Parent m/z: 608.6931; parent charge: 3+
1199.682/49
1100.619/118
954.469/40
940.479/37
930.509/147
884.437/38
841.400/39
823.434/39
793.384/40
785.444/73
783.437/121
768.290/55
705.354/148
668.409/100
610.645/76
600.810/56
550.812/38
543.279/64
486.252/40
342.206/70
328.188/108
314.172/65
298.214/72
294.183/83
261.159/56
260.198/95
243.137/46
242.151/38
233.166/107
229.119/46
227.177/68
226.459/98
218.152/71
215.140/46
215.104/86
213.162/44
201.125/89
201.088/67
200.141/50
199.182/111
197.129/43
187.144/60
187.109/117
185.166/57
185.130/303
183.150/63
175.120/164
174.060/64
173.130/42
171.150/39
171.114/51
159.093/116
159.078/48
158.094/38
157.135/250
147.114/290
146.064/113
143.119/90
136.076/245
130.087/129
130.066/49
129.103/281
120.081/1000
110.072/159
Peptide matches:
#1 LALLDVVGIFDHSLAIK (99%)
Molecular formula: C86H142N20O23
Calculated monoisotopic mass: 1823.0557 Da
Share of listed intensity explained: 62%
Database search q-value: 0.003
Neutral mass: 1823.057 Da
Order taken from the database: L1-A2, L4-V6, G8-I9, H12-A15
Fragment assignments: 110.072 is Imm-H; 120.081 is Imm-F; 129.103 is y1-H2O; 130.087 is y1-NH3; 143.119 is int GI-CO; 147.114 is y1; 157.135 is a2; 171.114 is int GI; 173.130 is int SL-CO; 185.130 is b2; 187.109 is int DV-CO; 199.182 is int LL-CO; 201.125 is int SL; 215.104 is int DV; 227.177 is int LL; 229.119 is int LD; 260.198 is y2; 298.214 is b3; 314.172 is int DVV; 328.188 is int LDV; 342.206 is int LLD; 550.812 is y10++; 668.409 is y6; 783.437 is y7; 930.509 is y8; 1100.619 is y10; 1199.682 is y11

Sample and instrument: Enzyme: trypsin. Dissociation method: HCD.